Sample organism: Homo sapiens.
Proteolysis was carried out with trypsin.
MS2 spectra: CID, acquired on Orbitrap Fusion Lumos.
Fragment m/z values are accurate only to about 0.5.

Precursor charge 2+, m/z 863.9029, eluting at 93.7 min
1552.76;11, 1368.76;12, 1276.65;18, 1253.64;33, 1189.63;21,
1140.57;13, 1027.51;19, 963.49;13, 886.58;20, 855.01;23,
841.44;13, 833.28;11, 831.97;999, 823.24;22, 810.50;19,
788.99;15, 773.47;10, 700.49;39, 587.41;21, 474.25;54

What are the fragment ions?
841.44 [y6] | 1027.51 [y7] | 1140.57 [y8] | 1253.64 [y9] | 474.25 [b2] | 587.41 [b3] | 700.49 [b4] | 886.58 [b5] | 1276.65 [b8] | 1552.76 [b10] | 823.24 [y6-H2O] | 855.01 [p-H2O++]

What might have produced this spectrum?
[TMT6plex]-EDILWC[Carbamidomethyl]TEM[Oxidation]ER
Reliability: high, 99%
Other possibilities: none

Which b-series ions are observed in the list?
b2, b3, b4, b5, b8 and b10.